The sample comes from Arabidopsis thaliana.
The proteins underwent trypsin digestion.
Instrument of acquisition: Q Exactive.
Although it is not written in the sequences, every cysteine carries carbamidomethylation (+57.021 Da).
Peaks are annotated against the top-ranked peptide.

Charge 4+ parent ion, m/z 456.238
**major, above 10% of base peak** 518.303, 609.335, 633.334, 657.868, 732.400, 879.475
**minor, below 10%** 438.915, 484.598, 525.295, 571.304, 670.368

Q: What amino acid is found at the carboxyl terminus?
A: R = arginine.

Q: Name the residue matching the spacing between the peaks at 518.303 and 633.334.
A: Gap: 115.031 | Match: aspartate (D) | Residue mass: 115.027

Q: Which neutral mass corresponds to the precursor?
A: 1820.923 Da, the result of (m/z minus 1.00728) times 4.

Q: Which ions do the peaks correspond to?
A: y4 = 518.303 | y5 +D = 633.334 | y6 +V = 732.400 | y7 +F = 879.475 | y9(2+) +AV = 525.295 | y11(2+) +PA = 609.335 | y12(2+) +P = 657.868 | y12(3+) = 438.915 | y13(3+) +H = 484.598 | internal PHPPAA = 571.304

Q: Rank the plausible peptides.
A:
* ASDPHPPAAVFVDKNTR [confident]

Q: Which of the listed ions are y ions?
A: y4, y5, y6, y7, y9, y11, y12 and y13.

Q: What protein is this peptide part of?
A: Succinate--CoA ligase [ADP-forming] subunit alpha-1, mitochondrial (At5g08300, P68209), residues 43 to 59.